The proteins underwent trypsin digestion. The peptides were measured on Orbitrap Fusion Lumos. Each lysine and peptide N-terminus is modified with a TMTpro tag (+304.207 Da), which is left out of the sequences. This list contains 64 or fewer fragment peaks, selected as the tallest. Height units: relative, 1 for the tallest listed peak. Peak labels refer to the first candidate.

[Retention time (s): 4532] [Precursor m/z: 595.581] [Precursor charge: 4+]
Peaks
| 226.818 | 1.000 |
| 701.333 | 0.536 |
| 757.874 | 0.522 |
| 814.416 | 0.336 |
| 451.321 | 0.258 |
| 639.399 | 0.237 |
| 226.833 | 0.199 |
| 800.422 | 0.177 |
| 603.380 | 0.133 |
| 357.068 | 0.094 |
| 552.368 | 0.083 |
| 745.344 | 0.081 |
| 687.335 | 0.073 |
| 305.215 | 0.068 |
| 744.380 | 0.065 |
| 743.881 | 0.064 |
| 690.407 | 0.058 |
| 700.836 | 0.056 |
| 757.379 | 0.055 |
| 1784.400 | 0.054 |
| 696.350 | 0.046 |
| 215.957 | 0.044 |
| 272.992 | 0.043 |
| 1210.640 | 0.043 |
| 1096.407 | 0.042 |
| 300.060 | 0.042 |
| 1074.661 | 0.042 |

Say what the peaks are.
451.321 y1 +K, 552.368 y2 +T, 639.399 y3 +S, 696.350 b3 +EDF, 701.333 b9(2+), 757.874 b10(2+) +L, 814.416 b11(2+) +I, 305.215 tag ion

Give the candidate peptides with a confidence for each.
1. EDFAAYRDELIISTK - 0.99

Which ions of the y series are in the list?
y1, y2 and y3.

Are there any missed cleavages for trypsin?
Number missed: 1, directly after R7.

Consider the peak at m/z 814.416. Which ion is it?
m/z 814.416 is identified as b11(2+), representing the first 11 residues (EDFAAYRDELI), charge 2+.